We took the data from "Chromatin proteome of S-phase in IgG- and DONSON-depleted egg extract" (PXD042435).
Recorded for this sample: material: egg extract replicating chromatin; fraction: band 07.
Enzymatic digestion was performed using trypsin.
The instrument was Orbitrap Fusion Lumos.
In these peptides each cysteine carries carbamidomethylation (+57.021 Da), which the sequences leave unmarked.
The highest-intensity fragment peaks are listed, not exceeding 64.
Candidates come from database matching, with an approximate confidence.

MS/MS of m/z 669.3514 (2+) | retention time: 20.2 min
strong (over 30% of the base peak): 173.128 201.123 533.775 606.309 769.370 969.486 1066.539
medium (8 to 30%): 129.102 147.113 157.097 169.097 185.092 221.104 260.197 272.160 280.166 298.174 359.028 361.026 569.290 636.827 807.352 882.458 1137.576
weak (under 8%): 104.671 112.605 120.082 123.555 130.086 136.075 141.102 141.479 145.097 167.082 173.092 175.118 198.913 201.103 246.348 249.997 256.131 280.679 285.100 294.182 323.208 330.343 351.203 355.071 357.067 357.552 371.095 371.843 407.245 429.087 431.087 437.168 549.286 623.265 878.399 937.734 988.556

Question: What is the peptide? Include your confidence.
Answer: {"SIAPSIYGSSDIK": "99%"}

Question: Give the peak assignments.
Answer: {"y1-H2O": 129.10, "y1-NH3": 130.09, "immonium Y": 136.08, "int. AP-CO": 141.10, "y1": 147.11, "int. PS-CO": 157.10, "int. PS-H2O": 167.08, "int. AP": 169.10, "a2": 173.13, "int. PS": 185.09, "b2": 201.12, "int. APS": 256.13, "y2": 260.20, "b3": 272.16, "int. PSI-H2O": 280.17, "int. PSI": 298.17, "b4-H2O": 351.20, "y10++": 533.78, "y5": 549.29, "y11++": 569.29, "y6": 606.31, "y7": 769.37, "y8": 882.46, "y9": 969.49, "y10": 1066.54, "y11": 1137.58}

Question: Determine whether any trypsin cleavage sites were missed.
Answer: No missed cleavages.

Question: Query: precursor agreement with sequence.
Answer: Against the calculated m/z of 669.3510, the error is +0.6 ppm.

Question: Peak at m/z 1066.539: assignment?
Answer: The peak at m/z 1066.539 belongs to y10, i.e. the last 10 residues (PSIYGSSDIK), charge 1+.

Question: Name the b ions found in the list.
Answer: b2 and b3.